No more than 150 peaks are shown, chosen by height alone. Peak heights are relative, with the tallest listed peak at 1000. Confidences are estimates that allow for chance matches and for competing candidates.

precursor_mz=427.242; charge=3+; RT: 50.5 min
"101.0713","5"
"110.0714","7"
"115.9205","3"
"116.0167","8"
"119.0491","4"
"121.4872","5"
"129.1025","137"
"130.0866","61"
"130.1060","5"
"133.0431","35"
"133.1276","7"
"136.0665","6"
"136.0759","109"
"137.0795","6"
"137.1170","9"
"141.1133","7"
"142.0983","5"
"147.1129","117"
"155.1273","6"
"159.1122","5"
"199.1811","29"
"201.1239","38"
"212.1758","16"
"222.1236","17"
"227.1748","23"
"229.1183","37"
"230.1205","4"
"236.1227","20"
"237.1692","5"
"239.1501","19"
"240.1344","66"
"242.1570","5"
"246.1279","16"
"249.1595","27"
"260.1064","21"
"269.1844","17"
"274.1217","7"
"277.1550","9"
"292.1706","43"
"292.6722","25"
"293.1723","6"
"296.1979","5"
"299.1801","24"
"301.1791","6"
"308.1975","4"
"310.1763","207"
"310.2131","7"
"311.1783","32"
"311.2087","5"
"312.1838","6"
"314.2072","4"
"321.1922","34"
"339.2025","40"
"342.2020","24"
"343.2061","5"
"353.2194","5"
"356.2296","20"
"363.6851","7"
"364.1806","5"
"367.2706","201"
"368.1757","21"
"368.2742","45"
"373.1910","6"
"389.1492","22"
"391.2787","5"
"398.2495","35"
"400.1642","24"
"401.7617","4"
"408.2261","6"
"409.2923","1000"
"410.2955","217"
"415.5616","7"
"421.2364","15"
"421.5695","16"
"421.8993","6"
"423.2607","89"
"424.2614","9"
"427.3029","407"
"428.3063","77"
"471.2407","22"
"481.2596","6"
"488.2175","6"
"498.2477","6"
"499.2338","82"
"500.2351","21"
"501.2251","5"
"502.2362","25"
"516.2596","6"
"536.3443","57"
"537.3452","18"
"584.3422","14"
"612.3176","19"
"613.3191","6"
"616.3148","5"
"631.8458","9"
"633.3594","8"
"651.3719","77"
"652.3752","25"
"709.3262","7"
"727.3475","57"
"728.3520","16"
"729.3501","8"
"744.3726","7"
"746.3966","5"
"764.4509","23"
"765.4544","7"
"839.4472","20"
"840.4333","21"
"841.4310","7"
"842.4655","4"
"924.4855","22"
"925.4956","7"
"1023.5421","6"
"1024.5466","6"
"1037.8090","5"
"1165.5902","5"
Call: QKVC(+57.02)LDIIYK - 99%
Mods: carbamidomethylation on C4
Elemental formula: C58H98N14O16S
From protein: DNA-dependent protein kinase catalytic subunit (PRKDC, P78527)
Residues: 2432-2441
Protein's organism: Homo sapiens
Ion assignments: a1 (101.07) | y1-H2O (129.10) | y1-NH3 (130.09) | y1-H2O 13C (130.11) | imm. C(cam) (133.04) | imm. Y (136.08) | imm. Y 13C (137.08) | y1 (147.11) | b2-H2O (239.15) | b2-NH3 (240.13) | y2 (310.18) | y2 13C (311.18) | y2 13C2 (312.18) | b3-NH3 (339.20) | internal-LDI (342.20) | internal-LDI 13C (343.21) | b3 (356.23) | b6-H2O^2 (363.69) | internal-VC(+57.02)L (373.19) | internal-C(+57.02)LD (389.15) | prec-H2O^3 (421.24) | prec-NH3^3 (421.57) | y3 (423.26) | y3 13C (424.26) | internal-VC(+57.02)LD (488.22) | b4-H2O (498.25) | b4-NH3 (499.23) | b4-NH3 13C (500.24) | internal-C(+57.02)LDI (502.24) | b4 (516.26) | y4 (536.34) | y4 13C (537.35) | b5-NH3 (612.32) | b5-NH3 13C (613.32) | y5-H2O (633.36) | y5 (651.37) | y5 13C (652.38) | b6-NH3 (727.35) | b6-NH3 13C (728.35) | b6-NH3 13C2 (729.35) | b6 (744.37) | y6 (764.45) | y6 13C (765.45) | b7-H2O (839.45) | b7-NH3 (840.43) | b7-NH3 13C (841.43) | y7 (924.49) | y7 13C (925.50)

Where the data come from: Source species: Homo sapiens. Triplex SILAC-labelled cells treated with DMSO or lenalidomide; lysates digested, either anti-K-ε-GG (diGly) peptide enrichment or whole proteome; basic reversed-phase fractionation; LC-MS/MS on Q Exactive. For digestion, trypsin was used. Precursor fragmentation: HCD.